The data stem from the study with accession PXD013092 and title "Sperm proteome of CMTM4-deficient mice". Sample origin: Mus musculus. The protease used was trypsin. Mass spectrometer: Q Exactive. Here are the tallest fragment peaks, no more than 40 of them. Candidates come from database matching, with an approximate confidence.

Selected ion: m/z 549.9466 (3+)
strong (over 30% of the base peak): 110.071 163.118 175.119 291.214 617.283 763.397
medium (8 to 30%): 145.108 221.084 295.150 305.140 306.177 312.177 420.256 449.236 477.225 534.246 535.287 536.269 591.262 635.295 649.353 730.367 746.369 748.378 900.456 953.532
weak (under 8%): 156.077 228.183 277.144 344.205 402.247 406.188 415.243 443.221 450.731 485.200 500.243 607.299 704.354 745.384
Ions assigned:
* 175.119 = y1
* 312.177 = y2
* 449.236 = y3
* 536.269 = y4
* 649.353 = y5
* 763.397 = y6
* 900.456 = y7
* 450.731 = y7(2+)
* 305.140 = b1
* 406.188 = b2
* 477.225 = b3
* 534.246 = b4
* 635.295 = b5
* 748.378 = b6
* 443.221 = b7(2+)
* 500.243 = b8(2+)
* 295.150 = y2-NH3
* 745.384 = y6-H2O
* 746.369 = y6-NH3
* 617.283 = b5-H2O
* 730.367 = b6-H2O
* 277.144 = a1
* 607.299 = a5
* 110.071 = imm(H)
* 145.108 = tag ion
Best candidate: (itraq4)-C(cam)TAGTLHNLSHHR (near certain, 99%)
PTMs: an iTRAQ 4-plex tag on the N-terminus and carbamidomethylation on C1
Monoisotopic mass: 1646.8181 Da
Bond coverage: 12 of 12
Protein: Catenin beta-1 (Ctnnb1, Q02248)
Residues: 213-225
Taxon: Mus musculus
Neutral mass: 1646.818 Da
Order not shown by the fragments: none